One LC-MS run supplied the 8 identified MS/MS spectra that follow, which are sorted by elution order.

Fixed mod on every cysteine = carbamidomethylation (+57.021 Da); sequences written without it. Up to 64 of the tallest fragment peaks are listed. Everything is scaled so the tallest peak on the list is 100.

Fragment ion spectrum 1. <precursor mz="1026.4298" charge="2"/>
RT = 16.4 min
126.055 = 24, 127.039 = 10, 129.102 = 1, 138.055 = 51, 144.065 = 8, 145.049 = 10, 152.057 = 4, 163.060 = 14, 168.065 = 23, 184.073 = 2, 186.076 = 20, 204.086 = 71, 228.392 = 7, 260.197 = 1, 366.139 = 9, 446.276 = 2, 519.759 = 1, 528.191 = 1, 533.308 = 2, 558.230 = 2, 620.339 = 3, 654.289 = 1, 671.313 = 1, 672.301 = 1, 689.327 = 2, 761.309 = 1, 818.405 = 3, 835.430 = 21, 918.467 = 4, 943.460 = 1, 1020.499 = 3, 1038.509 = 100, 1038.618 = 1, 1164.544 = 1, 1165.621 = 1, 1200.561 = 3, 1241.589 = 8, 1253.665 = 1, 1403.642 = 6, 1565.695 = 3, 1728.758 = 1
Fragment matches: y1-H2O (129.102) | ox HexNAc fragment (138.055) | ox HexNAc fragment (144.065) | ox HexNAc-2H2O (168.065) | ox HexNAc-H2O (186.076) | ox HexNAc (204.086) | y2 (260.197) | ox HexHexNAc (366.139) | y3 (446.276) | Y1^2 (519.759) | ox Hex2HexNAc (528.191) | y4 (533.308) | b5-H2O (558.230) | y5 (620.339) | b6-H2O (671.313) | b6-NH3 (672.301) | b6 (689.327) | Y0 (835.430) | Y1 (1038.509) | Y2 (1241.589) | Y3 (1403.642) | Y4 (1565.695)
Interpretation: TN[Glycan:HexNAc2Hex5]SSWLK
Match confidence: 0.90
Chemical formula: C83H134N12O47; Theoretical neutral mass: 2050.8464 Da; Observed mass: 2050.845 Da

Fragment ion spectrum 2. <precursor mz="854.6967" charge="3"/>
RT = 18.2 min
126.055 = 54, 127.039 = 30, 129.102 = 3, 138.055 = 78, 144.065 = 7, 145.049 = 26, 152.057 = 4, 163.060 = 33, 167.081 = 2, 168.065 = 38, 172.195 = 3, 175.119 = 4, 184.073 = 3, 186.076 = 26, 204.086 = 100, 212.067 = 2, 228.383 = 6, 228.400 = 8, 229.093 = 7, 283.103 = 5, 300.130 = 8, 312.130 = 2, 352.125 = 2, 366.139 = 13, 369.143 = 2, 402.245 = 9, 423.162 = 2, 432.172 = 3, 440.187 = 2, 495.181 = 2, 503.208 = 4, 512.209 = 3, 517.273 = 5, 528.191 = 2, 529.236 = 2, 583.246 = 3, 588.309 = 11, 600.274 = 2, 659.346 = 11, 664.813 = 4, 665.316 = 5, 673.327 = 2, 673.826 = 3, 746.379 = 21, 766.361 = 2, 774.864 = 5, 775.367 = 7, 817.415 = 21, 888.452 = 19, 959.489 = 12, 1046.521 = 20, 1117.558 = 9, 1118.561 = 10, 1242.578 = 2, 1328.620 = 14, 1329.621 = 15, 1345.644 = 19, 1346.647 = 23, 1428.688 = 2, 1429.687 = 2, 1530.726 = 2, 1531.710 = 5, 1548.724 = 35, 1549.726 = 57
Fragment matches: ox HexNAc fragment (138.055) | ox HexNAc fragment (144.065) | ox HexNAc-2H2O (168.065) | y1 (175.119) | ox HexNAc-H2O (186.076) | ox HexNAc (204.086) | b2-NH3 (212.067) | b2 (229.093) | b3-NH3 (283.103) | b3 (300.130) | ox HexHexNAc (366.139) | y3 (402.245) | b5-H2O (440.187) | b6-NH3 (512.209) | y4 (517.273) | ox Hex2HexNAc (528.191) | b6 (529.236) | b7-NH3 (583.246) | y5 (588.309) | b7 (600.274) | y6 (659.346) | Y0^2 (673.327) | y7 (746.379) | Y1^2 (774.864) | Y1^2 isotope (775.367) | y8 (817.415) | y9 (888.452) | y10 (959.489) | y11 (1046.521) | y12 (1117.558) | y12 isotope (1118.561) | Y0 (1345.644) | Y0 isotope (1346.647) | Y1 (1548.724) | Y1 isotope (1549.726)
Interpretation: NN[Glycan:HexNAc2Hex5]ASAAASAADNLR
Match confidence: 0.90
Chemical formula: C98H164N22O57; Theoretical neutral mass: 2561.0611 Da; Observed mass: 2561.068 Da

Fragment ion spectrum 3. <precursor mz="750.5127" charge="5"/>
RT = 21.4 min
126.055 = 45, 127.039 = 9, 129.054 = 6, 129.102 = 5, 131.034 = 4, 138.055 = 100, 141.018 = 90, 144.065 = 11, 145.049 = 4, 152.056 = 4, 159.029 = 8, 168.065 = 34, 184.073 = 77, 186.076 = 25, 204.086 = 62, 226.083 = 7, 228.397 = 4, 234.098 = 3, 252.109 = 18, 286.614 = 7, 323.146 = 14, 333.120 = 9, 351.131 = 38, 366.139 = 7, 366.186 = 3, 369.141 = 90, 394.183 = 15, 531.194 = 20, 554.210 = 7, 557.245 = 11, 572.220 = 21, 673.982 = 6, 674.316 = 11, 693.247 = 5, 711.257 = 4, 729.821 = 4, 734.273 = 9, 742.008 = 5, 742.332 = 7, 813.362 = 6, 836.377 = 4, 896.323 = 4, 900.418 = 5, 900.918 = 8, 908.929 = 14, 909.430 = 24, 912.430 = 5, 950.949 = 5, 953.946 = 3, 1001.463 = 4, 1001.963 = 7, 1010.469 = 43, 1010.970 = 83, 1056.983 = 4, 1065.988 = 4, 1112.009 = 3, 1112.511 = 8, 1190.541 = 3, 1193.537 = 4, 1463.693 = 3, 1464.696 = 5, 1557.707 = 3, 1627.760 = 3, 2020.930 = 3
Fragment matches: y1-H2O (129.102) | ox HexNAc fragment (138.055) | ox HexNAc fragment (144.065) | ox HexNAc-2H2O (168.065) | ox HexNAc-H2O (186.076) | ox HexNAc (204.086) | b3-H2O (234.098) | b3 (252.109) | b4 (323.146) | ox HexHexNAc (366.139) | a5 (366.186) | b5 (394.183) | b6 (557.245) | Y1^3 (673.982) | Y1^3 isotope (674.316) | b8 (742.332) | b9 (813.362) | Y0^2 (908.929) | Y0^2 isotope (909.430) | b10 (912.430) | Y1^2 (1010.469) | Y1^2 isotope (1010.970) | Y2^2 (1112.009) | Y2^2 isotope (1112.511)
Interpretation: GGHAAYGQAVNYHMVNK, glycosylated (about 1931 Da of glycan, composition uncertain), taking the precursor as the M+1 isotope peak
Match confidence: 0.90
Observed mass: 3747.527 Da

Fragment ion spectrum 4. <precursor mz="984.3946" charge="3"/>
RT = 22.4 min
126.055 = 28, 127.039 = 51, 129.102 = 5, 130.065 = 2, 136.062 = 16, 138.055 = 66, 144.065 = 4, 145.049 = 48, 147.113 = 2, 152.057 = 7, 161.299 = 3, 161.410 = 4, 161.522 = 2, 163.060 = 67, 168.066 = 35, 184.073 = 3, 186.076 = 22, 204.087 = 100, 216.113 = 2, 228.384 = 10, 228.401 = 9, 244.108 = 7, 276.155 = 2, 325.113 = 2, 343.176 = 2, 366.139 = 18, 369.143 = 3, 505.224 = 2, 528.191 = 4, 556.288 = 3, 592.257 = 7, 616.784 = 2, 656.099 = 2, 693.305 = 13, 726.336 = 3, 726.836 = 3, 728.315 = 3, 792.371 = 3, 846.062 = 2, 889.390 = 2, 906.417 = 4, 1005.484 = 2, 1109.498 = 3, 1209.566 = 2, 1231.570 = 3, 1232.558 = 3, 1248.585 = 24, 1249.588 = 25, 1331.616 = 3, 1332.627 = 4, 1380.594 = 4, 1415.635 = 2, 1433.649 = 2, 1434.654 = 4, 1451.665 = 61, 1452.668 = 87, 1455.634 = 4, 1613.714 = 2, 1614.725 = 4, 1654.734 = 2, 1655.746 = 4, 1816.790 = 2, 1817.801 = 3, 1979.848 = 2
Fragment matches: y1-H2O (129.102) | ox HexNAc fragment (138.055) | ox HexNAc fragment (144.065) | y1 (147.113) | ox HexNAc-2H2O (168.066) | ox HexNAc-H2O (186.076) | ox HexNAc (204.087) | a2 (216.113) | b2 (244.108) | y2 (276.155) | b3 (343.176) | ox HexHexNAc (366.139) | y4 (505.224) | ox Hex2HexNAc (528.191) | b5 (556.288) | y5 (592.257) | y6 (693.305) | Y1^2 (726.336) | Y1^2 isotope (726.836) | y7 (792.371) | y8-NH3 (889.390) | y8 (906.417) | y9 (1005.484) | Y0 (1248.585) | Y0 isotope (1249.588) | Y1 (1451.665) | Y1 isotope (1452.668) | Y2 (1654.734) | Y2 isotope (1655.746) | Y3 (1816.790) | Y3 isotope (1817.801)
Interpretation: GWVN[Glycan:HexNAc2Hex8]VTSNDEK
Match confidence: 0.90
Chemical formula: C117H187N17O70; Theoretical neutral mass: 2950.1596 Da; Observed mass: 2950.162 Da

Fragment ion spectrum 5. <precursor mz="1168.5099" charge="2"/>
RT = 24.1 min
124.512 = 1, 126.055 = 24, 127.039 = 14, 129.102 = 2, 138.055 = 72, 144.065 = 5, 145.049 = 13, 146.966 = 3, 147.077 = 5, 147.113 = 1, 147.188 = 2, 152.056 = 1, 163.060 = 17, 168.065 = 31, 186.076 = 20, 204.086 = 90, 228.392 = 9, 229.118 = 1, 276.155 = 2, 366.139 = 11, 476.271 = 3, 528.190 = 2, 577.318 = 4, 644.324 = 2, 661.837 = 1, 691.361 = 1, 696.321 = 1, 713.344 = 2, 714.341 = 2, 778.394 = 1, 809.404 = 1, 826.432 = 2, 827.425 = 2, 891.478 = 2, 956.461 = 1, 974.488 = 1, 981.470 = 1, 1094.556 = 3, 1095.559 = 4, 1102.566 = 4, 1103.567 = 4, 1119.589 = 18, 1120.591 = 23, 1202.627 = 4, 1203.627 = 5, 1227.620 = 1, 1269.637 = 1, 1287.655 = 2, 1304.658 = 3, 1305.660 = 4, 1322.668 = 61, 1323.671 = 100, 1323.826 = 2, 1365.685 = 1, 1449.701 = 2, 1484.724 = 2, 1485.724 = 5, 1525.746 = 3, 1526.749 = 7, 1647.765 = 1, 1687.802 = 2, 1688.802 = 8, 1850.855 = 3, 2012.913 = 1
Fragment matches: y1-H2O (129.102) | ox HexNAc fragment (138.055) | ox HexNAc fragment (144.065) | y1 (147.113) | ox HexNAc-2H2O (168.065) | ox HexNAc-H2O (186.076) | ox HexNAc (204.086) | b2 (229.118) | y2 (276.155) | ox HexHexNAc (366.139) | y4 (476.271) | ox Hex2HexNAc (528.190) | y5 (577.318) | b6 (644.324) | Y1^2 (661.837) | y6 (691.361) | b7-H2O (713.344) | y7 (778.394) | b8-H2O (826.432) | y8 (891.478) | b9-NH3 (956.461) | Y0 (1119.589) | Y0 isotope (1120.591) | Y1 (1322.668) | Y2 (1525.746) | Y3 (1687.802)
Interpretation: LDISN[Glycan:HexNAc2Hex5]TSIEK
Match confidence: 0.90
Chemical formula: C93H158N14O54; Theoretical neutral mass: 2335.0048 Da; Observed mass: 2335.005 Da

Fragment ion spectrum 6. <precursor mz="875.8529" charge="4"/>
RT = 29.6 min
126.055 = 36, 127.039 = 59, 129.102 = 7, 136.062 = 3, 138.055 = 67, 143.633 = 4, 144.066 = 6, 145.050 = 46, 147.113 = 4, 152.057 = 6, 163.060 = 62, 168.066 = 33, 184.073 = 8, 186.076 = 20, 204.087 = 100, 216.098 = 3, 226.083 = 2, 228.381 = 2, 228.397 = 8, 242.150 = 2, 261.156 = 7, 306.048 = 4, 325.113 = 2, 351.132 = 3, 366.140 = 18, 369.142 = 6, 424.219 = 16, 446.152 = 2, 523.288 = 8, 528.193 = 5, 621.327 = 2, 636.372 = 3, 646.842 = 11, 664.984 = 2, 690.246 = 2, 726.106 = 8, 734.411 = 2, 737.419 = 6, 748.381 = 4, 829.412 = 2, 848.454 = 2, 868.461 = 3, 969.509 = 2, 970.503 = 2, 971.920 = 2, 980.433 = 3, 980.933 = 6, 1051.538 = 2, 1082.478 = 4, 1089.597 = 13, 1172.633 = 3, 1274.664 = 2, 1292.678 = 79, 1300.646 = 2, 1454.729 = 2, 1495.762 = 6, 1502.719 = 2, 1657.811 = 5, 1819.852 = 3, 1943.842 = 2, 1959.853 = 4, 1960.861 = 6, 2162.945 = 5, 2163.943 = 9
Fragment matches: y1-H2O (129.102) | ox HexNAc fragment (138.055) | ox HexNAc fragment (144.066) | y1 (147.113) | ox HexNAc-2H2O (168.066) | ox HexNAc-H2O (186.076) | ox HexNAc (204.087) | b2 (216.098) | y2 (261.156) | ox HexHexNAc (366.140) | y3 (424.219) | b4 (446.152) | y4 (523.288) | ox Hex2HexNAc (528.193) | y5 (636.372) | y6 (737.419) | y7 (868.461) | y8 (969.509) | Y0^2 (980.433) | Y0^2 isotope (980.933) | Y0 (1959.853) | Y0 isotope (1960.861) | Y1 (2162.945) | Y1 isotope (2163.943)
Interpretation: TNDDSETN[Glycan:HexNAc2Hex7]NTMTLVYNK
Match confidence: 0.90
Chemical formula: C137H222N24O79S; Theoretical neutral mass: 3499.3813 Da; Observed mass: 3499.382 Da

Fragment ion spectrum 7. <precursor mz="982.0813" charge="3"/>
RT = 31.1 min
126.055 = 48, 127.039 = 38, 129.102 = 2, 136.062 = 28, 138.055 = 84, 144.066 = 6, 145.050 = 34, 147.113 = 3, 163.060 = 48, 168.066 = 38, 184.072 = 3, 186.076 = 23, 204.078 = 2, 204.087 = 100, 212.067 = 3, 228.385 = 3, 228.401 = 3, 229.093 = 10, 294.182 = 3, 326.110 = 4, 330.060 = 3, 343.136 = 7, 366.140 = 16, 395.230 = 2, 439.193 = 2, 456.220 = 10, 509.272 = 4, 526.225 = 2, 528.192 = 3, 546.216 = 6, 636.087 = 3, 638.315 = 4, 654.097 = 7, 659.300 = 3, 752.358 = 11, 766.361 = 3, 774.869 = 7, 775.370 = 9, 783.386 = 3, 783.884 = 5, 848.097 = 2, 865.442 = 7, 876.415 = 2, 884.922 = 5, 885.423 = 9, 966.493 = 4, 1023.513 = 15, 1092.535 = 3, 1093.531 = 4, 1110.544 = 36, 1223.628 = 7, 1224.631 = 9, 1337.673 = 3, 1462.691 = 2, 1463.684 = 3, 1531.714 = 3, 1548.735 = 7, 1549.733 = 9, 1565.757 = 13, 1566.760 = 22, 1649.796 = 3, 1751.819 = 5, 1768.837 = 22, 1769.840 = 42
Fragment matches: y1-H2O (129.102) | ox HexNAc fragment (138.055) | ox HexNAc fragment (144.066) | y1 (147.113) | ox HexNAc-2H2O (168.066) | ox HexNAc-H2O (186.076) | ox HexNAc (204.087) | b2-NH3 (212.067) | b2 (229.093) | y2 (294.182) | b3-NH3 (326.110) | b3 (343.136) | ox HexHexNAc (366.140) | y3 (395.230) | b4-NH3 (439.193) | b4 (456.220) | y4 (509.272) | b5-NH3 (526.225) | ox Hex2HexNAc (528.192) | y5 (638.315) | y6 (752.358) | Y0^2 (783.386) | Y0^2 isotope (783.884) | y7 (865.442) | Y1^2 (884.922) | Y1^2 isotope (885.423) | y8 (966.493) | y9 (1023.513) | y10-H2O (1092.535) | y10 (1110.544) | y11 (1223.628) | y11 isotope (1224.631) | y12 (1337.673) | Y0 (1565.757) | Y0 isotope (1566.760) | Y1 (1768.837) | Y1 isotope (1769.840)
Interpretation: NNN[Glycan:HexNAc2Hex6]ISGTLNENTFK
Match confidence: 0.90
Chemical formula: C117H190N22O65; Theoretical neutral mass: 2943.2238 Da; Observed mass: 2943.222 Da

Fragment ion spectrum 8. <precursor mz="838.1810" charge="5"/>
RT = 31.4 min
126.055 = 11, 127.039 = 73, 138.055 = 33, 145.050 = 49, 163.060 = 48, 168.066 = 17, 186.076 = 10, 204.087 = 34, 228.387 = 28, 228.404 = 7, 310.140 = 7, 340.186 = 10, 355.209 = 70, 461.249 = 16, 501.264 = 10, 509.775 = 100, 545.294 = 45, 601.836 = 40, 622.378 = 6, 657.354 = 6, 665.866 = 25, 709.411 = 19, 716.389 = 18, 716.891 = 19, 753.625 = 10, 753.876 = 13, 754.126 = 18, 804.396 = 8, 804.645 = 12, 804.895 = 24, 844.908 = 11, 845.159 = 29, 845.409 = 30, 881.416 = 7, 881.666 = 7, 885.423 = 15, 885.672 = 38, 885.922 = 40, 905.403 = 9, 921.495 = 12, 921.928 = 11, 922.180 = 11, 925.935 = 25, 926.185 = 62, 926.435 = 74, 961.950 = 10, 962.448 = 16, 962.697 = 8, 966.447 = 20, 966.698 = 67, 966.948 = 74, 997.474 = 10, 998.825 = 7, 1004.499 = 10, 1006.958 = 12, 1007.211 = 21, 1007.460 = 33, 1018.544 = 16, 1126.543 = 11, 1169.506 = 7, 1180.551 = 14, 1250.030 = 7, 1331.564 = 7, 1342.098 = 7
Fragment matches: ox HexNAc fragment (138.055) | ox HexNAc-2H2O (168.066) | ox HexNAc-H2O (186.076) | ox HexNAc (204.087) | int(PPD) (310.140) | y9^3 (340.186) | y6^2 (355.209) | y8^2 (461.249) | y9-NH3^2 (501.264) | y9^2 (509.775) | y10^2 (545.294) | y11^2 (601.836) | y5 (622.378) | y12-NH3^2 (657.354) | y12^2 (665.866) | y6 (709.411) | y13^2 (716.389) | y13^2 isotope (716.891) | Y1^4 (753.625) | Y1^4 isotope (753.876) | Y1^4 2nd isotope (754.126) | Y2^4 (804.396) | Y2^4 isotope (804.645) | Y2^4 2nd isotope (804.895) | Y3^4 (844.908) | Y3^4 isotope (845.159) | Y3^4 2nd isotope (845.409) | Y4^4 (885.423) | Y4^4 isotope (885.672) | Y4^4 2nd isotope (885.922) | y8 (921.495) | Y5^4 (925.935) | Y5^4 isotope (926.185) | Y5^4 2nd isotope (926.435) | Y1^3 (1004.499) | y9 (1018.544)
Interpretation: RRGEEN[Glycan:HexNAc2Hex6]VTFCQTQLAPPDSPPRPR
Match confidence: 0.90
Chemical formula: C170H276N42O78S; Theoretical neutral mass: 4185.8642 Da; Observed mass: 4185.869 Da

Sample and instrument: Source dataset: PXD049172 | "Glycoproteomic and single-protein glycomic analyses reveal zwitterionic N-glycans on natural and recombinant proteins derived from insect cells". Species in the dataset: Spodoptera frugiperda and Trichoplusia ni. Sf9 cells grown 4 days in plain IPL-41 medium, lysed in urea, reduced, alkylated and trypsin-digested; C18-SPE cleanup, then IP-HILIC (TSK-Amide 80) glycopeptide fractionation; data-dependent nanoLC-ESI-MS/MS on an Orbitrap Exploris 480. Experimental condition: strain: Sf9; material: whole cell lysate; medium: IPL-41 medium without additives; time: 4 days; extract: tryptic glycopeptides, IP-HILIC enriched; fraction: IP-HILIC fraction 37. The peptides come from proteins digested with trypsin. Spectra from Orbitrap Exploris 480.